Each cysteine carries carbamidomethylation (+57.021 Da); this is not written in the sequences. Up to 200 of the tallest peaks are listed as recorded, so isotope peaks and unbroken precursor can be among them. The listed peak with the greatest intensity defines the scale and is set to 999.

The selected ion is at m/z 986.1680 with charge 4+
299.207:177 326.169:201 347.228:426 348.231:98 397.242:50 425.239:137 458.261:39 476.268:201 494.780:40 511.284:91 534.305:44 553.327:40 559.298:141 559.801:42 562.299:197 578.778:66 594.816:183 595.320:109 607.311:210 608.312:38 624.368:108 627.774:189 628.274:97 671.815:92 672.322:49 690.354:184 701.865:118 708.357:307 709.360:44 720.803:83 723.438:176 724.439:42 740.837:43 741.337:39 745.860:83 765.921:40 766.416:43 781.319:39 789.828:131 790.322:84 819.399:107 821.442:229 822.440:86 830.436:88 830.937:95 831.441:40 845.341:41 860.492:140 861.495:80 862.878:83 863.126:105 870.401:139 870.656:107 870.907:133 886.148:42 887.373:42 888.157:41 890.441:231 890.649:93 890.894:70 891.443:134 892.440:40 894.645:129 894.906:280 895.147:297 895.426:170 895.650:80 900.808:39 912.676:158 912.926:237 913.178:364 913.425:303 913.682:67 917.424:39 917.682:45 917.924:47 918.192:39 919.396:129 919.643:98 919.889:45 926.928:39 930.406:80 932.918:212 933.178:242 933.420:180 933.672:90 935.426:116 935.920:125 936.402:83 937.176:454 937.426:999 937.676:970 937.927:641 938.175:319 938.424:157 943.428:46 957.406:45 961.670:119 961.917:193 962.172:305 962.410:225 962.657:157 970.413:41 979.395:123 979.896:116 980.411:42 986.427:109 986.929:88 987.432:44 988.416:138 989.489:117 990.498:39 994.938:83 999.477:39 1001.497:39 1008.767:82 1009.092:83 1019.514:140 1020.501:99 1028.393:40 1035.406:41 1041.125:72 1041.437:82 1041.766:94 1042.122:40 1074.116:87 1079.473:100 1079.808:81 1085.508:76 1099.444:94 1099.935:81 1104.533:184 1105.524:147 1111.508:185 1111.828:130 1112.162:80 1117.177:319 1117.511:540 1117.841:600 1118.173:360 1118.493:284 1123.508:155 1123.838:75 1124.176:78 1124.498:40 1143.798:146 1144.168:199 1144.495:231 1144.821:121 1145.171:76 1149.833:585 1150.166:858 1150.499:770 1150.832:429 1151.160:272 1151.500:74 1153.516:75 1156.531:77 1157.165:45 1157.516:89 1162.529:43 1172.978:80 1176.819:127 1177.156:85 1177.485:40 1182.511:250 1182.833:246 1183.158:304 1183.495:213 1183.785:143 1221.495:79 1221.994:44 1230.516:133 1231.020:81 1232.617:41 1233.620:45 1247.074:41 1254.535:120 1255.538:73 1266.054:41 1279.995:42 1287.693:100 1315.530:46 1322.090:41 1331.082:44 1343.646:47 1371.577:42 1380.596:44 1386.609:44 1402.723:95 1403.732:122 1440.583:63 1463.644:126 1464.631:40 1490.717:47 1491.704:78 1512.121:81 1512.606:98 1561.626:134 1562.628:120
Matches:
#1 VAKPDLVHQEAVDKEES[+79.9663]YESS[+79.9663]GEHES[+79.9663]LTMESLK: 25%
#2 VAKPDLVHQEAVDKEESYES[+79.9663]S[+79.9663]GEHES[+79.9663]LTMESLK: 20%
#3 VAKPDLVHQEAVDKEESY[+79.9663]ESS[+79.9663]GEHES[+79.9663]LTMESLK: 15%
#4 VAKPDLVHQEAVDKEES[+79.9663]YES[+79.9663]SGEHES[+79.9663]LTMESLK: 15%
#5 something unlisted: 25%
The peaks do not settle the modification site.
Annotation (first sequence): 299.207 is b3, 326.169 is int(PDL), 347.228 is y3, 348.231 is y3 isotope, 425.239 is int(PDLV), 458.261 is y4-H2O, 476.268 is y4, 494.780 is b9^2+, 511.284 is b5, 559.298 is b10^2+, 559.801 is b10^2+ isotope, 562.299 is int(PDLVH), 578.778 is y10-H3PO4^2+, 594.816 is b11^2+, 595.320 is b11^2+ isotope, 607.311 is y5, 608.312 is y5 isotope, 624.368 is b6, 627.774 is y10^2+, 628.274 is y10^2+ isotope, 671.815 is y12-H3PO4^2+, 672.322 is y12-H3PO4^2+ isotope, 690.354 is y6-H2O, 701.865 is b13^2+, 708.357 is y6, 709.360 is y6 isotope, 720.803 is y12^2+, 723.438 is b7, 724.439 is b7 isotope, 765.921 is b14^2+, 766.416 is b14^2+ isotope, 821.442 is y7, 822.440 is y7 isotope, 830.436 is b15^2+, 830.937 is b15^2+ isotope, 831.441 is b15^2+ 2nd isotope, 860.492 is b8, 861.495 is b8 isotope, 961.670 is precursor-H3PO4^4+, 961.917 is precursor-H3PO4^4+ isotope, 962.172 is precursor-H3PO4^4+ 2nd isotope, 970.413 is y8-H2O, 1019.514 is y9-H3PO4, 1028.393 is y17-H3PO4^2+, 1254.535 is y10, 1255.538 is y10 isotope, 1287.693 is b12, 1402.723 is b13, 1403.732 is b13 isotope, 1440.583 is y12, 1512.121 is b26-H3PO4^2+

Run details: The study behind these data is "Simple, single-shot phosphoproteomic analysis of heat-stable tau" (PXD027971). Species in the dataset: Macaca mulatta and Rattus norvegicus. Recorded for this sample: material: dorsolateral prefrontal cortex; time: 7 years of age; age group: young; extract: heat-stable fraction, TiO2 phosphopeptide enrichment. Peptides were generated by digestion with trypsin. Spectra were acquired on Q Exactive.